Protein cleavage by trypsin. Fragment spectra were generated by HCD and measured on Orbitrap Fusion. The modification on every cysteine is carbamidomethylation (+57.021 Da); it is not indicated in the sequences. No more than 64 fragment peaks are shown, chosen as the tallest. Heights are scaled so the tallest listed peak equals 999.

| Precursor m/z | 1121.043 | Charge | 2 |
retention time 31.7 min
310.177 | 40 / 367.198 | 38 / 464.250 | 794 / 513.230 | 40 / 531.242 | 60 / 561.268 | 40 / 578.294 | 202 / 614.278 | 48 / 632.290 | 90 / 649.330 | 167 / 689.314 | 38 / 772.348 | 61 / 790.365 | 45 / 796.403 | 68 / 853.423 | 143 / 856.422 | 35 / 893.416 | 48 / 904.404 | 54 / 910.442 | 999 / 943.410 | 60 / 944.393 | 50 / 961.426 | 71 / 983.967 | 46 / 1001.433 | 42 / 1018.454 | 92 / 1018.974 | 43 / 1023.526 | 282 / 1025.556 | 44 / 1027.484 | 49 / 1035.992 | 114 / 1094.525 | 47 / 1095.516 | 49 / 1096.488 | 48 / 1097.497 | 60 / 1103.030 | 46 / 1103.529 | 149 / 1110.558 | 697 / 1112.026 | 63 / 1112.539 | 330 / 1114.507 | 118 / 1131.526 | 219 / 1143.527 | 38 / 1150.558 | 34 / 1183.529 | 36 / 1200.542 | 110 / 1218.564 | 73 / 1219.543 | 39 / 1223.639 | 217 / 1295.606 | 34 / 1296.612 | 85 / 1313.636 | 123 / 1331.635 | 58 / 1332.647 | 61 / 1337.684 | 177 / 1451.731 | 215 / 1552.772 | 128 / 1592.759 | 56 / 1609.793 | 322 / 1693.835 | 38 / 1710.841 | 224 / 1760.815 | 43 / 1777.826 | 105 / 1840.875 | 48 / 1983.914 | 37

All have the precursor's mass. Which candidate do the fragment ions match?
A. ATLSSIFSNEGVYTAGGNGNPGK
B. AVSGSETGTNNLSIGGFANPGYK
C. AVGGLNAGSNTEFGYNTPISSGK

Which one? B, AVSGSETGTNNLSIGGFANPGYK. Matched b and y ion counts: 0 for A, 29 for B and 3 for C.

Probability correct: 0.99
Labelled peaks: 310.177 y2, 367.198 y3, 464.250 y4, 513.230 b6-H2O, 531.242 b6, 561.268 y5-NH3, 578.294 y5, 614.278 b7-H2O, 632.290 b7, 649.330 y6, 689.314 b8, 772.348 b9-H2O, 790.365 b9, 796.403 y7, 853.423 y8, 893.416 y9-NH3, 904.404 b10, 910.442 y9, 983.967 y20-NH3++, 1001.433 b11-NH3, 1018.454 b11, 1023.526 y10, 1027.484 y21-NH3++, 1035.992 y21++, 1103.529 a12, 1110.558 y11, 1112.026 precursor-H2O++, 1112.539 precursor-NH3++, 1114.507 b12-NH3, 1131.526 b12, 1200.542 b13-H2O, 1218.564 b13, 1223.639 y12, 1313.636 b14-H2O, 1331.635 b14, 1332.647 b14 isotope, 1337.684 y13, 1451.731 y14, 1552.772 y15, 1592.759 b17, 1609.793 y16, 1693.835 y17-NH3, 1710.841 y17, 1760.815 b19-NH3, 1777.826 b19, 1983.914 y20